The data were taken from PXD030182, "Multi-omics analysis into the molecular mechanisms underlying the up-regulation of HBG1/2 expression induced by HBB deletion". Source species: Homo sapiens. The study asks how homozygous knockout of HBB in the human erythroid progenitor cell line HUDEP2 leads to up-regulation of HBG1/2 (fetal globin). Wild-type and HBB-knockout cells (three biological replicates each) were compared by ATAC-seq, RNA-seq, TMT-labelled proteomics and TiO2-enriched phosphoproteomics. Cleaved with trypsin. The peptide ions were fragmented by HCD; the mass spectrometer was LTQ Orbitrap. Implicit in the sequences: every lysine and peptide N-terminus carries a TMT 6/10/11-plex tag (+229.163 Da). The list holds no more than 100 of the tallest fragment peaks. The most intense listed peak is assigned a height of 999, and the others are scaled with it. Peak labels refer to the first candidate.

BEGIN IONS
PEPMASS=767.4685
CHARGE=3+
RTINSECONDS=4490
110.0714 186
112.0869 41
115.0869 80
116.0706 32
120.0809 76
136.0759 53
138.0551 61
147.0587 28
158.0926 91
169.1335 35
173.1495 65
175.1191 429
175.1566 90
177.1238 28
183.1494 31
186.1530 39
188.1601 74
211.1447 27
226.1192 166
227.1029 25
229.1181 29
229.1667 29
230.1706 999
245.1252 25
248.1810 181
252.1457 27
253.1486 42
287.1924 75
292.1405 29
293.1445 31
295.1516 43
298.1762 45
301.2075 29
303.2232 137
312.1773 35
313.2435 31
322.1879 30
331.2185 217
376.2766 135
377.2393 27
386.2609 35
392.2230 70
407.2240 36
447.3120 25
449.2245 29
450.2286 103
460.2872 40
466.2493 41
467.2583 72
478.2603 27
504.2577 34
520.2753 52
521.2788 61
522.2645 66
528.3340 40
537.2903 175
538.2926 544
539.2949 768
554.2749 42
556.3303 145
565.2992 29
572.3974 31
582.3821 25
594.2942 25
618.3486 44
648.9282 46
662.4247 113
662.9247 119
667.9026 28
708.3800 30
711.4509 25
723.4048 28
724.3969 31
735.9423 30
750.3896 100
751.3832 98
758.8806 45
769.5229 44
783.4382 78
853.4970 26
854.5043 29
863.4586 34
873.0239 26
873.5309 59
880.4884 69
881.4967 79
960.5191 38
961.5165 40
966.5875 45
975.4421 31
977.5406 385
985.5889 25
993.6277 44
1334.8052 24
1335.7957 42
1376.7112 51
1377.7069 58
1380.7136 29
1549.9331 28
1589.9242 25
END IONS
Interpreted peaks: {"175.12": "y1", "460.29": "y4", "783.44": "y7", "392.22": "y7^2", "880.49": "y8", "977.54": "y9", "1334.81": "y10", "667.90": "y10^2", "873.02": "y14^2", "985.59": "y16^2", "331.22": "b1", "556.33": "b3", "853.50": "b6", "966.59": "b7", "662.42": "b8^2", "158.09": "y1-17", "245.13": "y2-17", "863.46": "y8-17", "960.52": "y9-17", "303.22": "a1", "528.33": "a3", "298.18": "internal-PVT", "520.28": "internal-PPPEV", "572.40": "internal-TIK", "112.09": "immonium R-17", "230.17": "cleaved tag", "662.92": "b8^2 isotope", "961.52": "y9-17 isotope"}
Best candidate: TPQPVTIKPPPPEVVSR (prob. 90%)
Modified residues: only the fixed ones; Calculated monoisotopic mass: 2299.3669 Da; Explained intensity: 41%; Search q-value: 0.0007; Protein's organism: Homo sapiens; Order taken from the database: P2-Q3, P4-T6, P11-E13, V14-S16